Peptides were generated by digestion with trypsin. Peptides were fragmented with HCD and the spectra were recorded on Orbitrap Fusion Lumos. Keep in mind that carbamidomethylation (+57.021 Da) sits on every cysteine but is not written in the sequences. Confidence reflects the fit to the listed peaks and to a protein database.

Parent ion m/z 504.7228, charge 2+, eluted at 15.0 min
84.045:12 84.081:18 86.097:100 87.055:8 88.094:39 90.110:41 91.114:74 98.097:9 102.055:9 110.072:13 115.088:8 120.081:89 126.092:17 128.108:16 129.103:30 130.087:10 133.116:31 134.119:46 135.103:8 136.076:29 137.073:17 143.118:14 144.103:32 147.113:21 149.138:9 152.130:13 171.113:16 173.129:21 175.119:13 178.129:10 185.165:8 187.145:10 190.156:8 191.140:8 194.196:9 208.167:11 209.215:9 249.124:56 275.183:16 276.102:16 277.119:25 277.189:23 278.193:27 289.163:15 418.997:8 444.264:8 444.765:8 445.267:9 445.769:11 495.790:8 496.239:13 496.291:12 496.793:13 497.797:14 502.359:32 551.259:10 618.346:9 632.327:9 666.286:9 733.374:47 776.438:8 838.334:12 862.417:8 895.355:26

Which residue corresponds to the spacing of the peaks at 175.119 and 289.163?
For a gap of 114.044, the match is asparagine (N), with residue mass 114.043.

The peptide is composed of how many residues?
Length: 9 residues.

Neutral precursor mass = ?
1007.431 Da, from (m/z − 1.00728) × 2.

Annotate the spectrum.
175.119 y1; 289.163 y2; 551.259 y4; 666.286 y5; 838.334 y7; 895.355 y8; 171.113 b2; 143.118 a2; 86.097 imm. L/I; 87.055 imm. N; 120.081 imm. F

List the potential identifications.
#1 LGGDDFDNR - 99%

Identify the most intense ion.
m/z 86.097 is assigned as imm. L/I, that is, the immonium ion of leucine or isoleucine.